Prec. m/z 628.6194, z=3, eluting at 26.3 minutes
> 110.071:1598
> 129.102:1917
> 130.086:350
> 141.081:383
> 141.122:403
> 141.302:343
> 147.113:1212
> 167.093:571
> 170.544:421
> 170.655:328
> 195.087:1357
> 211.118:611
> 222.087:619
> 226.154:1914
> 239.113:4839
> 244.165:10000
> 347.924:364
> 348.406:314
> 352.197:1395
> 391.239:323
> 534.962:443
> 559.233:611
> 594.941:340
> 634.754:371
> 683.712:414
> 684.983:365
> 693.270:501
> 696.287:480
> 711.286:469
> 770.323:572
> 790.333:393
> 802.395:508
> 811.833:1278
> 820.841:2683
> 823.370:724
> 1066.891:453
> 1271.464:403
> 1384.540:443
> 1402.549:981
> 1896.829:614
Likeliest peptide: THIDDEYAHADEKDPK
Certainty: highly likely, 90%
Mods: none
Calculated mass: 1882.8333 Da
Explained intensity: 71%
Cleavages seen: 7 of 15
Taxon: Marchantia polymorpha
Order not shown by the fragments: T1-H2, D4-E6, Y7-H9, A10-D11, E12-D14
Fragment matches: y2 (244.17) | b2 (239.11) | b14^2 (820.84) | y1-H2O (129.10) | y2-H2O (226.15) | imm(H) (110.07) | b3 (352.20) | b14-H2O^2 (811.83) | y1 (147.11) | y14^2 (823.37) | a2 (211.12) | y7 (802.40) | b6 (711.29) | b11^2 (634.75) | y1-NH3 (130.09)

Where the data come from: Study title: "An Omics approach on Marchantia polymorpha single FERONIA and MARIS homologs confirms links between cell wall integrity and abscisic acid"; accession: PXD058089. Biological source: Marchantia polymorpha. Experimental condition: run type: fraction series; material: thallus with rhizoids; pooled conditions: Tak-1, Tak-2, Mpfer-1, Mpmri-1; extract: strong cation exchange fractionation; fraction: SCX fraction 8. Peptides were produced with trypsin as the protease. The instrument in this experiment was Q Exactive Plus; ions were fragmented by HCD.